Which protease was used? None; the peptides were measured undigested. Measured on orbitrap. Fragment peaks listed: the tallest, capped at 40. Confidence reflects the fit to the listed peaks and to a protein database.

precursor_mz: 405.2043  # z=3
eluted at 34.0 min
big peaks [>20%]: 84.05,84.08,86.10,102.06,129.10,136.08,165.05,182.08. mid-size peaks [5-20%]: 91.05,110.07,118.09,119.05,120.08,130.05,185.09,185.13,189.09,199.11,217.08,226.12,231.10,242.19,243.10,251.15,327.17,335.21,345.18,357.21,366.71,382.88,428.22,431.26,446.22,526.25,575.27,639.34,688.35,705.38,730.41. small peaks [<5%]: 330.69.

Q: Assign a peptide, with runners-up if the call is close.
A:
- KSETELKDTY, high, 99%

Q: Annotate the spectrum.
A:
ion	m/z
imm(E-H2O)	84.05
imm(K-NH3)	84.08
imm(L/I)	86.10
imm(E)	102.06
imm(Y)	136.08
y1	182.08
b2-NH3	199.11
b3-H2O	327.17
b3	345.18
LKD internal	357.21
b4-H2O	428.22
b4	446.22
y4	526.25
b5	575.27
y5	639.34
b6	688.35

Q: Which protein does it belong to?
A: 26S proteasome non-ATPase regulatory subunit 2 (PSMD2, Q13200), residues 545 to 554.

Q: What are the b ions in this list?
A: b3, b4, b5 and b6.

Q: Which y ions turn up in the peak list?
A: y1, y4 and y5.